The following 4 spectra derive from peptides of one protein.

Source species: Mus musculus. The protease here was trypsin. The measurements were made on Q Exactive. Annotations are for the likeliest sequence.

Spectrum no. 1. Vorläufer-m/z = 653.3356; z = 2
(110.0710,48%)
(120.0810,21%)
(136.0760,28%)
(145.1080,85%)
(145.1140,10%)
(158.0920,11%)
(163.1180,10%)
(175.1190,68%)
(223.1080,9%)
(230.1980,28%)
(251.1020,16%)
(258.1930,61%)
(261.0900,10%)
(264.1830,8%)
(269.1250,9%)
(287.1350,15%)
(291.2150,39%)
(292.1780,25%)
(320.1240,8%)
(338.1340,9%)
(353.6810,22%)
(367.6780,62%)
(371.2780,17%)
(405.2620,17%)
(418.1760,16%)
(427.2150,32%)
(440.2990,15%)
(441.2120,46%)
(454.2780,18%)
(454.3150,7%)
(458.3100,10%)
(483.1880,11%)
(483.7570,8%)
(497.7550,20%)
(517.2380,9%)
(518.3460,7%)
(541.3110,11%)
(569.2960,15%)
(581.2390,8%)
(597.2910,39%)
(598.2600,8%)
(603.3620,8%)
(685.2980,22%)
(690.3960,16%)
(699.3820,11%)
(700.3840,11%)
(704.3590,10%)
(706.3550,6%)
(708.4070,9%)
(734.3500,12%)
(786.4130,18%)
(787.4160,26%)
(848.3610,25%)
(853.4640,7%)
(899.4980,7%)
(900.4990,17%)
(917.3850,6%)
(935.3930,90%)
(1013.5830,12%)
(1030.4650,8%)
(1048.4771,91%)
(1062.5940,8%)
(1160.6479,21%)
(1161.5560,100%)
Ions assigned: 175.1190 y_1, 598.2600 y_4, 685.2980 y_5, 848.3610 y_6, 935.3930 y_7, 1048.4771 y_8, 258.1930 b_1, 371.2780 b_2, 458.3100 b_3, 708.4070 b_5, 158.0920 y_1-NH3, 287.1350 y_2-NH3, 418.1760 y_3-NH3, 581.2390 y_4-NH3, 917.3850 y_7-H2O, 1030.4650 y_8-H2O, 440.2990 b_3-H2O, 603.3620 b_4-H2O, 690.3960 b_5-H2O, 853.4640 b_6-H2O, 230.1980 a_1, 320.1240 internal-SYS-H2O, 338.1340 internal-SYS, 136.0760 immonium Y, 145.1080 whole tag
Likeliest peptide: (+144.10)-LISYSYMER, confident

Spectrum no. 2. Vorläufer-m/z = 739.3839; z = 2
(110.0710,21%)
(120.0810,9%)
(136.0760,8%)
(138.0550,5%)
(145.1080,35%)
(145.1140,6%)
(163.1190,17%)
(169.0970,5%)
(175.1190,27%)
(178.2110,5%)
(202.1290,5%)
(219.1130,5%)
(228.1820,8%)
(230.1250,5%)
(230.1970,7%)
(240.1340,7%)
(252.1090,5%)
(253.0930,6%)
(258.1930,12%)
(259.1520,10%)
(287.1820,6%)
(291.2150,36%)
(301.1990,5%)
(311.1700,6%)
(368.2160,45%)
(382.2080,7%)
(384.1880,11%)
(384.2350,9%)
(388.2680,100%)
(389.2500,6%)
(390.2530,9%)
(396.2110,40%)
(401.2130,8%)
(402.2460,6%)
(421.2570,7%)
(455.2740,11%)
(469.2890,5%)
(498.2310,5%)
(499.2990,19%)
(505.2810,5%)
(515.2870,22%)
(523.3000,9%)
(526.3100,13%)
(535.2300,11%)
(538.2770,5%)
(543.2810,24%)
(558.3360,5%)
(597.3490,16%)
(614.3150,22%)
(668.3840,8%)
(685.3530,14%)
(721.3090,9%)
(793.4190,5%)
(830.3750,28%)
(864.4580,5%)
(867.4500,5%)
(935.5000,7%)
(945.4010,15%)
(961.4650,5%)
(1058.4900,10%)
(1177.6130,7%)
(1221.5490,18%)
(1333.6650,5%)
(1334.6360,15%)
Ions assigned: 291.2150 y_1, 388.2680 y_2, 793.4190 y_5, 864.4580 y_6, 935.5000 y_7, 202.1290 b_1, 259.1520 b_2, 396.2110 b_3, 543.2810 b_4, 614.3150 b_5, 685.3530 b_6, 961.4650 b_8, 499.2990 y_3-H2O, 368.2160 a_3, 515.2870 a_4, 219.1130 internal-FA, 110.0710 immonium H, 120.0810 immonium F, 145.1080 whole tag
Likeliest peptide: (+144.10)-GGHFAAFEEPK(+144.10), confident

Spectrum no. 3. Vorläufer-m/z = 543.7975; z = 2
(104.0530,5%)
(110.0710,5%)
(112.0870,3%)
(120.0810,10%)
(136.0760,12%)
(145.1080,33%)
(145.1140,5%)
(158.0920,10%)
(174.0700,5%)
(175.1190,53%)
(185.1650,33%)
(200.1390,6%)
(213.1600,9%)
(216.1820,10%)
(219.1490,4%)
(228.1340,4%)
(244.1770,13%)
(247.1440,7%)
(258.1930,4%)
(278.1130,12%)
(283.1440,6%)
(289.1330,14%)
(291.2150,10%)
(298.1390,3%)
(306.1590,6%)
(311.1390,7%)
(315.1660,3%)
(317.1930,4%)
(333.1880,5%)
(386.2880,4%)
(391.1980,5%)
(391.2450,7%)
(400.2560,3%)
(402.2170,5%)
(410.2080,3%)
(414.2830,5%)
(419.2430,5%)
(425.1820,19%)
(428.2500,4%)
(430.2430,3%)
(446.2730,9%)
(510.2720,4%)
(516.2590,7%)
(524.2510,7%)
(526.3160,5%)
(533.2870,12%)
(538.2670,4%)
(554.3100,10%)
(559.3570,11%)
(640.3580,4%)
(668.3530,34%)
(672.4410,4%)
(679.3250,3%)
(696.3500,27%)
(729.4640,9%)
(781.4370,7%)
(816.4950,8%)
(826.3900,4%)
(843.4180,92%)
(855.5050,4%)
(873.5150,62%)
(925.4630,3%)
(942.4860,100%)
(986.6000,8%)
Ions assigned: 175.1190 y_1, 306.1590 y_2, 419.2430 y_3, 533.2870 y_4, 696.3500 y_5, 843.4180 y_6, 244.1770 b_1, 391.2450 b_2, 554.3100 b_3, 668.3530 b_4, 781.4370 b_5, 158.0920 y_1-NH3, 289.1330 y_2-NH3, 402.2170 y_3-NH3, 516.2590 y_4-NH3, 679.3250 y_5-NH3, 826.3900 y_6-NH3, 216.1820 a_1, 526.3160 a_3, 640.3580 a_4, 200.1390 internal-NI-CO, 228.1340 internal-NI, 278.1130 internal-YN, 283.1440 internal-FY-CO, 311.1390 internal-FY, 391.1980 internal-YNI, 425.1820 internal-FYN, 538.2670 internal-FYNI, 104.0530 immonium M, 112.0870 immonium R-NH3, 120.0810 immonium F, 136.0760 immonium Y, 145.1080 whole tag
Likeliest peptide: (+144.10)-VFYNIMR, confident

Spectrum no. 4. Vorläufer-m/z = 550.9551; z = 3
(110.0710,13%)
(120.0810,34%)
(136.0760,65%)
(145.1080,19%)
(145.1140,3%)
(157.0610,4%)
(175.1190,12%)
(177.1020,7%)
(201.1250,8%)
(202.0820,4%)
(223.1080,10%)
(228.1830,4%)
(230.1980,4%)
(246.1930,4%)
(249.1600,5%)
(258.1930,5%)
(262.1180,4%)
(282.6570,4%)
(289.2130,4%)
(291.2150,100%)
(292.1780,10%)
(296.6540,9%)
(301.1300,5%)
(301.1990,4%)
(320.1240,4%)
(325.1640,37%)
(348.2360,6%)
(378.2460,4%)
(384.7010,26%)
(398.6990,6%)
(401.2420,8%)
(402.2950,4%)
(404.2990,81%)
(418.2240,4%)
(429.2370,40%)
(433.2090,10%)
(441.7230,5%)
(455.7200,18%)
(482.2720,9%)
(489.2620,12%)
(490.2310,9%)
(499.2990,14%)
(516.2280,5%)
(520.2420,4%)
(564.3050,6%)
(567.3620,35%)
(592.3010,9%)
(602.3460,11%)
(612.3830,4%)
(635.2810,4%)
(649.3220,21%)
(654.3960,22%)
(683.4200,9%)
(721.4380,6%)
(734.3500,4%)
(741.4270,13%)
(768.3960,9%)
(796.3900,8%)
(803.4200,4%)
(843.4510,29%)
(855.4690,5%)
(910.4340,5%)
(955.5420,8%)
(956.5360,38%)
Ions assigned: 291.2150 y_1, 404.2990 y_2, 567.3620 y_3, 654.3960 y_4, 741.4270 y_5, 855.4690 y_6, 292.1780 b_1, 429.2370 b_2, 592.3010 b_3, 296.6540 b_3++, 649.3220 b_4, 325.1640 b_4++, 796.3900 b_5, 398.6990 b_5++, 910.4340 b_6, 455.7200 b_6++, 490.2310 b_7-H2O++, 401.2420 a_2, 564.3050 a_3, 768.3960 a_5, 202.0820 internal-NS, 262.1180 internal-FN, 301.1300 internal-HY, 110.0710 immonium H, 120.0810 immonium F, 136.0760 immonium Y, 145.1080 whole tag
Likeliest peptide: (+144.10)-FHYGFNSSYLK(+144.10), confident

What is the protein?
Epoxide hydrolase 1 (Ephx1, Q9D379).

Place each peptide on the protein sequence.
FHYGFNSSYLK (81-91), VFYNIMR (289-295), LISYSYMER (420-428), GGHFAAFEEPK (429-439).

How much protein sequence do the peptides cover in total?
8% coverage, from 38 of 455 residues.